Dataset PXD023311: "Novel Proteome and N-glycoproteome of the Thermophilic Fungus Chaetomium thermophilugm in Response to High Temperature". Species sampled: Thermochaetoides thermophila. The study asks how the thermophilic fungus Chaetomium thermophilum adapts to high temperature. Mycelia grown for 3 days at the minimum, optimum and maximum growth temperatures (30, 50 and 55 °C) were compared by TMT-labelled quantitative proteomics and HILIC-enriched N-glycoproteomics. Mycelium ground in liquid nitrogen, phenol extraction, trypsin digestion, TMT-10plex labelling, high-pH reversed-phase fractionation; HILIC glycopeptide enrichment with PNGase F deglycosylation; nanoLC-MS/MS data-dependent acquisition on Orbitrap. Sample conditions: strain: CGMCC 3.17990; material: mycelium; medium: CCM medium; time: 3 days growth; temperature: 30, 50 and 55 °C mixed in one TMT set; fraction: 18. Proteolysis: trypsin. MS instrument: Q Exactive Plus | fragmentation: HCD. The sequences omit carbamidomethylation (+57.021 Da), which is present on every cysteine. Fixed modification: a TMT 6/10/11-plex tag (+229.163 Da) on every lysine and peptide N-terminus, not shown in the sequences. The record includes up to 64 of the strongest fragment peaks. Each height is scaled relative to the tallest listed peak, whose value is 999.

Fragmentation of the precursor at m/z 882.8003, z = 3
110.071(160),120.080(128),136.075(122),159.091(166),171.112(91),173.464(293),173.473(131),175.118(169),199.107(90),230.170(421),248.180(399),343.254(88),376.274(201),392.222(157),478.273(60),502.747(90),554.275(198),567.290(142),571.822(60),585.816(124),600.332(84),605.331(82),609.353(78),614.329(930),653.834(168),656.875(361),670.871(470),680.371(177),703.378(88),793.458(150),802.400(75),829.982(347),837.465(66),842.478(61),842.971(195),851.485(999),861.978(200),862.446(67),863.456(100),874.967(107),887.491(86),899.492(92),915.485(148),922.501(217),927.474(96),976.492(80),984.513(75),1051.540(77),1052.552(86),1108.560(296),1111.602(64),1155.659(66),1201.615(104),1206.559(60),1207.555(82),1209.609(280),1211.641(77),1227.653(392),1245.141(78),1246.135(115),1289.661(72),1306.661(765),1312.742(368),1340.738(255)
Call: TRPLEEGGTGIPTGEELLSAYAR
Reliability: very strong
Chemical formula: C112[13C]4H189N30[15N]O39; Monoisotopic mass: 2645.3863 Da; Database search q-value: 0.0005; Observed mass: 2645.379 Da; Order not fixed by the main ion series: T1-E6, G7-T9, S19-A22
Peak annotations: {"136.075": "Y immonium", "171.112": "internal GI", "175.118": "y1", "199.107": "internal PT", "230.170": "whole tag", "478.273": "b6²⁺", "567.290": "y5", "585.816": "b9²⁺", "614.329": "b10²⁺", "653.834": "y12²⁺", "670.871": "b11²⁺", "680.371": "y6", "793.458": "y7", "922.501": "y8", "927.474": "b16²⁺", "1051.540": "y9", "1052.552": "b8-NH3", "1108.560": "y10", "1209.609": "y11", "1227.653": "b10", "1306.661": "y12", "1312.742": "a11", "1340.738": "b11"}